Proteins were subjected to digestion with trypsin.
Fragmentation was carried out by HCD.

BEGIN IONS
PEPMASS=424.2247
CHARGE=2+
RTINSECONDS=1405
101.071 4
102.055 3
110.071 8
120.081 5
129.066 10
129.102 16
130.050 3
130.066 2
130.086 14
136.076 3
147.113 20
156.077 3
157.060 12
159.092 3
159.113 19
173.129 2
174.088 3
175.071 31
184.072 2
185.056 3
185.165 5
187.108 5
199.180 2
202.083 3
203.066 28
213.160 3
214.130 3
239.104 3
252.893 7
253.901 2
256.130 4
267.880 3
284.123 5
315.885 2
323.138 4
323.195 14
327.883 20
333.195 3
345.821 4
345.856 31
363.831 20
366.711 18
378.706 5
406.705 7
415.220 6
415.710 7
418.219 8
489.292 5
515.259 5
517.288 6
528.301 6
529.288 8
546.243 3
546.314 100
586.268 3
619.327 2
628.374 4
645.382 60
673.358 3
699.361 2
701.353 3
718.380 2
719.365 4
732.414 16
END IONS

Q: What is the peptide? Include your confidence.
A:
1) N(+0.98)SVGRWK 99%

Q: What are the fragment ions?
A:
129.102,y1-H2O+
130.086,y1-NH3+
147.113,y1+
159.092,imm(W)
159.113,int(SV-CO)
175.071,a2+
185.056,b2-H2O+
187.108,int(SV)
203.066,b2+
214.130,int(GR)
284.123,b3-H2O+
323.195,y5++
333.195,y2+
366.711,y6++
415.220,p-H2O++
415.710,p-NH3++
489.292,y3+
515.259,b5+
528.301,y4-H2O+
529.288,y4-NH3+
546.314,y4+
645.382,y5+
732.414,y6+

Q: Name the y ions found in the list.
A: y1, y2, y3, y4, y5 and y6.

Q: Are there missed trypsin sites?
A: Cleavage did not occur after R5; the total is 1.

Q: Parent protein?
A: Fibronectin (FN1, P02751), residues 649 to 655.